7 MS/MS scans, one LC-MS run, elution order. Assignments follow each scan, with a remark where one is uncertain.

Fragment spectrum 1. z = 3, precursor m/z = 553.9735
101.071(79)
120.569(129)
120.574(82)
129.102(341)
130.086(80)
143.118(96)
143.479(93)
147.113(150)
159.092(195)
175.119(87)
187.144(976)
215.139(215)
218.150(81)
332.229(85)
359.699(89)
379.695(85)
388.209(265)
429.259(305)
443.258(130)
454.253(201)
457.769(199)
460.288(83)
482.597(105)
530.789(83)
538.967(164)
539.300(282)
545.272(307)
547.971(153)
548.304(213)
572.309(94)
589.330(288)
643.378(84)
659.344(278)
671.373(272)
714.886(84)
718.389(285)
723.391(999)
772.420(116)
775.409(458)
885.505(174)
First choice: TLDIKPGYEDK[+57.0215]VPK (speculative) or TLDIKPGYED[+57.0215]KVPK (speculative)
Same sequence; the site is what is uncertain.
Labelled peaks under the best match:
101.071(79) (?)
120.569(129) (?)
120.574(82) (?)
129.102(341) (y1-H2O)
130.086(80) (y1-NH3)
143.118(96) (?)
143.479(93) (?)
147.113(150) (y1)
159.092(195) (?)
175.119(87) (?)
187.144(976) (a2)
215.139(215) (b2)
218.150(81) (?)
332.229(85) (?)
359.699(89) (?)
379.695(85) (?)
388.209(265) (?)
429.259(305) (?)
443.258(130) (b4)
454.253(201) (?)
457.769(199) (?)
460.288(83) (?)
482.597(105) (y12^3)
530.789(83) (?)
538.967(164) (?)
539.300(282) (?)
545.272(307) (y9^2)
547.971(153) (precursor-H2O^3)
548.304(213) (precursor-NH3^3)
572.309(94) (?)
589.330(288) (?)
643.378(84) (y5)
659.344(278) (b11^2)
671.373(272) (?)
714.886(84) (y12-NH3^2)
718.389(285) (?)
723.391(999) (y12^2)
772.420(116) (y6)
775.409(458) (?)
885.505(174) (?)

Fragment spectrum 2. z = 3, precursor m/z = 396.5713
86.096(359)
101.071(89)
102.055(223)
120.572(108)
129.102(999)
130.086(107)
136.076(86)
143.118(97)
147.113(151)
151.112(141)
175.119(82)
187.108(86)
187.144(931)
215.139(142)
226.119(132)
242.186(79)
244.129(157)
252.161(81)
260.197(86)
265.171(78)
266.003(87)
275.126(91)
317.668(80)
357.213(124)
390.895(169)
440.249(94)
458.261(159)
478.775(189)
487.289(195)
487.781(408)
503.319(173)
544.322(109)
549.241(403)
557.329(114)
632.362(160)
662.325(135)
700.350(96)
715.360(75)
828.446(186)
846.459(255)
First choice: TLDDKLK[+57.0215]GLK (speculative) or TLDDK[+57.0215]LKGLK (speculative) or TLD[+57.0215]DKLKGLK (speculative) or TLDD[+57.0215]KLKGLK (speculative)
Same sequence; the site is what is uncertain.
Labelled peaks under the best match:
86.096(359) (imm(L/I))
101.071(89) (?)
102.055(223) (?)
120.572(108) (?)
129.102(999) (y1-H2O)
130.086(107) (y1-NH3)
136.076(86) (?)
143.118(97) (?)
147.113(151) (y1)
151.112(141) (?)
175.119(82) (?)
187.108(86) (?)
187.144(931) (a2)
215.139(142) (b2)
226.119(132) (?)
242.186(79) (y2-H2O)
244.129(157) (?)
252.161(81) (?)
260.197(86) (y2)
265.171(78) (?)
266.003(87) (?)
275.126(91) (?)
317.668(80) (?)
357.213(124) (int DKL)
390.895(169) (precursor-NH3^3)
440.249(94) (?)
458.261(159) (?)
478.775(189) (y8-NH3^2)
487.289(195) (y8^2)
487.781(408) (?)
503.319(173) (?)
544.322(109) (?)
549.241(403) (?)
557.329(114) (?)
632.362(160) (?)
662.325(135) (?)
700.350(96) (?)
715.360(75) (?)
828.446(186) (?)
846.459(255) (?)

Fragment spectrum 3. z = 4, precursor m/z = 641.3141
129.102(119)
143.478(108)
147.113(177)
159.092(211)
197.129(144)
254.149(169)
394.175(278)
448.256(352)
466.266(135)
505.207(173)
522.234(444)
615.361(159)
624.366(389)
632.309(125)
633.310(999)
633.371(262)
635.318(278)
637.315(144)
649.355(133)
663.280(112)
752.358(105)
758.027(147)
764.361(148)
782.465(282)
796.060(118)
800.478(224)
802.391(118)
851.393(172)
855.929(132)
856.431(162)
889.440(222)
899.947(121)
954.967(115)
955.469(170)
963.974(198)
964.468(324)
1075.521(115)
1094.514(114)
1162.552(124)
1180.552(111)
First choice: no reliable match

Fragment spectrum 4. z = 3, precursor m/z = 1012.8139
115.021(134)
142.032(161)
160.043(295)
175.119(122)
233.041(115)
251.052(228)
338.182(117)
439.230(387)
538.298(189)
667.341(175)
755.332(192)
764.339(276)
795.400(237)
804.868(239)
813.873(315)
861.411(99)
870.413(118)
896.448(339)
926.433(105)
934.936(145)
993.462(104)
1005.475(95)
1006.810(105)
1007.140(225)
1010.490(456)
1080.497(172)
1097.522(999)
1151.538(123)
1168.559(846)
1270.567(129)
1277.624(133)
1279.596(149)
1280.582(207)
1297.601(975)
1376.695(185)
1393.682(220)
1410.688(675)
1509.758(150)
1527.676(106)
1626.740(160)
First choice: unknown

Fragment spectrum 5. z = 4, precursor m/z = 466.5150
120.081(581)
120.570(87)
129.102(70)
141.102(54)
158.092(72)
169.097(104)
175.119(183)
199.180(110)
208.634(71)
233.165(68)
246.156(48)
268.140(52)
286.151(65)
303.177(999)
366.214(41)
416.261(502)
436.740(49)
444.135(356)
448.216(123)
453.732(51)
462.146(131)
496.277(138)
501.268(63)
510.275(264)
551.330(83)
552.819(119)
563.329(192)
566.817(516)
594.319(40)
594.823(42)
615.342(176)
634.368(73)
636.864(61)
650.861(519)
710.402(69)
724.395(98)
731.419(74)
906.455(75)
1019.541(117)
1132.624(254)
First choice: no peptide assigned

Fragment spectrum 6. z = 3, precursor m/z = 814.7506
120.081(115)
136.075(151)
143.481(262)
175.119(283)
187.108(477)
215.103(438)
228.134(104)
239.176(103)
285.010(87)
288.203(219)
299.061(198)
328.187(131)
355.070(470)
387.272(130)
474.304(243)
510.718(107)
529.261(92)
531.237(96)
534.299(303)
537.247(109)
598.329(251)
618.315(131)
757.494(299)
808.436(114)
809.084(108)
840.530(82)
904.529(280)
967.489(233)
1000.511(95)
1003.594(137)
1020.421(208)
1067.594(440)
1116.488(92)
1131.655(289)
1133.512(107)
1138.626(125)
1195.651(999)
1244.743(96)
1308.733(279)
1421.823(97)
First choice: no peptide assigned

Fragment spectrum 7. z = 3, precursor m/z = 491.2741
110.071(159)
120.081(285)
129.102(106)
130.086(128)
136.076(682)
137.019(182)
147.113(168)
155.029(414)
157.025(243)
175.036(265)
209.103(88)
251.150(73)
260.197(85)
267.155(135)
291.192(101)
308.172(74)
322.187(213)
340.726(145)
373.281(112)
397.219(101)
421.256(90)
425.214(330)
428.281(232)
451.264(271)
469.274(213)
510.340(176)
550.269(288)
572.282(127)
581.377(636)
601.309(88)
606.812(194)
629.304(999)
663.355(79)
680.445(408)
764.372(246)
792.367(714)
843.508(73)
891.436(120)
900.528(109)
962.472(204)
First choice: no reliable match

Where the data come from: Digestion protease: trypsin. For these measurements the instrument was Orbitrap Ascend.